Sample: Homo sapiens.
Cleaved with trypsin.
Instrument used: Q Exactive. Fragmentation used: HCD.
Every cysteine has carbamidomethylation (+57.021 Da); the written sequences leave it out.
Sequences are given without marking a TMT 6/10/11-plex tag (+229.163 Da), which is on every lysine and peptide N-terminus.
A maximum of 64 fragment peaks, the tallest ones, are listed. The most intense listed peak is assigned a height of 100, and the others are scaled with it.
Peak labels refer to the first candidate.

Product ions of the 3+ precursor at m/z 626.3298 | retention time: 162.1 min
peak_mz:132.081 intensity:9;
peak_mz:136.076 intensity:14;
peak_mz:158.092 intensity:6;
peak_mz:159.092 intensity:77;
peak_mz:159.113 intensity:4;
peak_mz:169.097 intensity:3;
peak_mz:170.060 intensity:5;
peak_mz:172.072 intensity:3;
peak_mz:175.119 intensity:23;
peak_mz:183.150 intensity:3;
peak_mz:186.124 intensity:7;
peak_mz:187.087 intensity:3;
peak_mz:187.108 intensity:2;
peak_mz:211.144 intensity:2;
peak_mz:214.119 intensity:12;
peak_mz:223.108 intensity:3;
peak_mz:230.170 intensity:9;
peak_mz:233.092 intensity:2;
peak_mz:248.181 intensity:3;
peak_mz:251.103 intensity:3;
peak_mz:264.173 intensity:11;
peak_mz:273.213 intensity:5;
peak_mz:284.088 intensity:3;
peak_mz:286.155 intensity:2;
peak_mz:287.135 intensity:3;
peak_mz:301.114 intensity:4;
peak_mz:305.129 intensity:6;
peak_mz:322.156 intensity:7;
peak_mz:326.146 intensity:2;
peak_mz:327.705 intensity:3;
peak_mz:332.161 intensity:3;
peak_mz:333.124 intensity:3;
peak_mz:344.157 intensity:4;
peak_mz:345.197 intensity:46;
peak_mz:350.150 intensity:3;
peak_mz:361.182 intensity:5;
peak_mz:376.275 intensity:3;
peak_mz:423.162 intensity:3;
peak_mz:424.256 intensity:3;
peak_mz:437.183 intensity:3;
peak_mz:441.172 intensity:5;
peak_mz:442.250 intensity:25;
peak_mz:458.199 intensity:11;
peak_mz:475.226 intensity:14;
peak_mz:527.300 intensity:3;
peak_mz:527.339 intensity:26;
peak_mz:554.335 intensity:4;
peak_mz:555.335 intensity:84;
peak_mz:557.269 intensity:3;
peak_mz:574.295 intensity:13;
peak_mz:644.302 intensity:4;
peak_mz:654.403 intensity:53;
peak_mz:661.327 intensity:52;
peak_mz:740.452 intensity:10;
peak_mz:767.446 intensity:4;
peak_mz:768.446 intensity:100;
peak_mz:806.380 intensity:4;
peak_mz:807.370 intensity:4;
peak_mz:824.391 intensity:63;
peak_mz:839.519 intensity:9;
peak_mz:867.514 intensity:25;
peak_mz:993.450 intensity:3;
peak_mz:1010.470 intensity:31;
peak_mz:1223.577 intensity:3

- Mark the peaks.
  y1 +R 175.12; y3 +GE 361.18; y4 +N 475.23; y5 +V 574.30; y6 +S 661.33; y7 +Y 824.39; y8 +W 1010.47; y10 +NV 1223.58; b1 +D 345.20; b2 +P 442.25; b3 +I 555.34; b4 +V 654.40; b5 +N 768.45; b6 +V 867.51; y1-NH3 158.09; y2-H2O 286.16; y2-NH3 287.14; y3-NH3 344.16; y4-NH3 458.20; y5-NH3 557.27; y6-NH3 644.30; y7-H2O 806.38; y7-NH3 807.37; y8-NH3 993.45; a3 527.34; a5 740.45; a6 839.52; int SV-CO 159.11; int SV-H2O 169.10; int NG 172.07; int PI-CO 183.15; int VN-CO 186.12; int SV 187.11; int PI 211.14; int VN 214.12; int YS-CO 223.11; int YS-H2O 233.09; int YS 251.10; int NGE 301.11; int WY-CO 322.16; int WY 350.15; int PIVN 424.26; int WYS 437.18; imm(Y) 136.08; imm(W) 159.09; cleaved tag 230.17

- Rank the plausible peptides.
  DPIVNVWYSVNGER [0.99]

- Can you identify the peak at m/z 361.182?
  m/z 361.182 = y3; the last 3 residues (GER), charge 1+.

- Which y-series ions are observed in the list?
  y1, y3, y4, y5, y6, y7, y8 and y10.

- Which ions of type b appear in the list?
  b1, b2, b3, b4, b5 and b6.

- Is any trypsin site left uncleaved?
  Missed sites: 0.